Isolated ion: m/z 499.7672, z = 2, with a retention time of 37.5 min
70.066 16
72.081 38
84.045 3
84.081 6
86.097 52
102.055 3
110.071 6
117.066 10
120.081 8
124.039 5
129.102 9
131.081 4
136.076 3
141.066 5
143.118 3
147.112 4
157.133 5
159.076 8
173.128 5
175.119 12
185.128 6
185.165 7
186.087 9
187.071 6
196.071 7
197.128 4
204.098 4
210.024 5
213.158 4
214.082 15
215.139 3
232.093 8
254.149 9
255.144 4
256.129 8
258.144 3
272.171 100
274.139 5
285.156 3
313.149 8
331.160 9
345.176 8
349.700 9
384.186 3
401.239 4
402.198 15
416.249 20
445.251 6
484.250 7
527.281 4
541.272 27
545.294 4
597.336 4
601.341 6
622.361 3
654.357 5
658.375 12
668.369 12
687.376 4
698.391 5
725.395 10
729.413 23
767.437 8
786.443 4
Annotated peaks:
immonium P: 70.066
immonium V: 72.081
immonium L/I: 86.097
a1: 117.066
internal-AI-CO: 157.133
y1: 175.119
internal-AI: 185.128
a2: 204.098
b2-H2O: 214.082
b2: 232.093
y2-NH3: 255.144
internal-SVA: 258.144
y2: 272.171
b3-H2O: 313.149
b3: 331.160
b4-H2O: 384.186
b4: 402.198
y4: 484.250
y5: 597.336
y6: 668.369
y7: 767.437
Candidate sequences:
#1 [+57.0215]-SSVAIPDPR [0.70]
#2 another sequence or form [0.30]
Neutral mass: 997.520 Da

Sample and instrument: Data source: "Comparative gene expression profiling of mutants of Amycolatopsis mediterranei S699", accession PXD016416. The biological source of the sample is Amycolatopsis mediterranei S699. Sample details: material: cells. Peptides were generated by digestion with trypsin. MS used: Q Exactive.